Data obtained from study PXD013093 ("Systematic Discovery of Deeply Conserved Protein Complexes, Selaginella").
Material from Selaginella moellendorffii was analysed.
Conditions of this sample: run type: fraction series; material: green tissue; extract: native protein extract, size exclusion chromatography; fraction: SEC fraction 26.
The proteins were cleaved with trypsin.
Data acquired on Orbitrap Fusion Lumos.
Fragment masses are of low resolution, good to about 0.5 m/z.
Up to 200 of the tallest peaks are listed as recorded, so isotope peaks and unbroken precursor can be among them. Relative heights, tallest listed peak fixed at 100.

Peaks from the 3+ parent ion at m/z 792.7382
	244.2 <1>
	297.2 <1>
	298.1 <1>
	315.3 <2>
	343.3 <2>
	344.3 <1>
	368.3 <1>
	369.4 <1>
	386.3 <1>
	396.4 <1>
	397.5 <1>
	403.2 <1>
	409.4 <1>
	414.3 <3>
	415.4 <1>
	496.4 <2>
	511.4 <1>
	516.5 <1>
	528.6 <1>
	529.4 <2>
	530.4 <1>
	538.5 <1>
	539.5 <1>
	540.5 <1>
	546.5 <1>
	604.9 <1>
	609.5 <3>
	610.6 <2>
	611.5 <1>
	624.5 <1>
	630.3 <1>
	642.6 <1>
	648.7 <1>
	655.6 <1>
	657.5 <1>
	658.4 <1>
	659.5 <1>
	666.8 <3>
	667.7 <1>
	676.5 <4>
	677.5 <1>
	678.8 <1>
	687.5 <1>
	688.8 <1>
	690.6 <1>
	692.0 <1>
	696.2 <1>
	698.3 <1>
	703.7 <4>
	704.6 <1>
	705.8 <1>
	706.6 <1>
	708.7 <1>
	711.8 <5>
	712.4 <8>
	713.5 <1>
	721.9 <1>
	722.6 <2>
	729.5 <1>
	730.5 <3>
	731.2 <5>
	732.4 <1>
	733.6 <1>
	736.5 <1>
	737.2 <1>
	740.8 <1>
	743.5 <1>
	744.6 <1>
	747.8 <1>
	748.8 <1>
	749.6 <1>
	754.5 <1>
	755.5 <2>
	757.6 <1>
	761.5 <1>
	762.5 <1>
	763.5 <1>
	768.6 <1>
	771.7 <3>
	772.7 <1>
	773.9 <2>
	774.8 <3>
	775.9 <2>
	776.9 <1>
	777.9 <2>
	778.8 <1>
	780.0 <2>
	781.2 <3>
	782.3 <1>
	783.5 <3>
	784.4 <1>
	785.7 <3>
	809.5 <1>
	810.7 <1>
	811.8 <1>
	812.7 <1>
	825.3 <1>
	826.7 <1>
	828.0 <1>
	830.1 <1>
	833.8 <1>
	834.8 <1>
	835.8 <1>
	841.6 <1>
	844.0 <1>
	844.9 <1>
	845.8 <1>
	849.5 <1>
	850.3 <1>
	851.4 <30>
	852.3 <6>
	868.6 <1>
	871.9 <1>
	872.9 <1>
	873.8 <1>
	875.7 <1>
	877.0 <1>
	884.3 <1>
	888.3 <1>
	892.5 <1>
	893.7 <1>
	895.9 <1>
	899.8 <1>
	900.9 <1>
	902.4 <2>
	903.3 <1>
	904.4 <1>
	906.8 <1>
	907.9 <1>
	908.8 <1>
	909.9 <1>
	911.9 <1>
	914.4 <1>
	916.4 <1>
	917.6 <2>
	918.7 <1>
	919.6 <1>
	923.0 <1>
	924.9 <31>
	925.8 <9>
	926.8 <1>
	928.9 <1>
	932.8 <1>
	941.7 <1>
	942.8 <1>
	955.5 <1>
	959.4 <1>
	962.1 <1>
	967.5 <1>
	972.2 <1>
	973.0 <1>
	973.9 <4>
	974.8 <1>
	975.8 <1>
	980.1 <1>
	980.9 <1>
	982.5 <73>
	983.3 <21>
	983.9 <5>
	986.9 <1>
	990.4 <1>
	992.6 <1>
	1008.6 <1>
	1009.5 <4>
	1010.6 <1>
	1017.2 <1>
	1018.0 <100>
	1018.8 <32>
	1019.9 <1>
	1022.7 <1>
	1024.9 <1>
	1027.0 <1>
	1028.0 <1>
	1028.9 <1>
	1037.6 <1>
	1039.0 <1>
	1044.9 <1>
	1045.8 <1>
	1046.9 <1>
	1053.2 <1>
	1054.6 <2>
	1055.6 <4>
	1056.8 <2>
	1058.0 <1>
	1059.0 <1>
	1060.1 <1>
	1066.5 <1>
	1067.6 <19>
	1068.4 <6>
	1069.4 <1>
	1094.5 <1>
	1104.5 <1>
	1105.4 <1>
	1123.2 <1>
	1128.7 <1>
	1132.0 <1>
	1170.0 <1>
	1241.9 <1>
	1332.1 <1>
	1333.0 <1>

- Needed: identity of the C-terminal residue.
  Arginine (R).

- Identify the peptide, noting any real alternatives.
  1. GGEVADFLQQYLFDAILSHPR, 0.99

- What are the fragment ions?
  343.3 [b4+]; 414.3 [b5+]; 415.4 [b5+ iso1]; 529.4 [b6+]; 530.4 [b6+ iso1]; 609.5 [y5+]; 666.8 [y11++]; 676.5 [b7+]; 677.5 [b7+ iso1]; 730.5 [y12++]; 783.5 [b14-H2O++]; 785.7 [y13-H2O++]; 851.4 [y14++]; 917.6 [b9+]; 918.7 [b9+ iso1]; 924.9 [y15++]; 1055.6 [y9+]

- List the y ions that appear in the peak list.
  y5, y9, y11, y12, y14 and y15.

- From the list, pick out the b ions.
  b4, b5, b6, b7 and b9.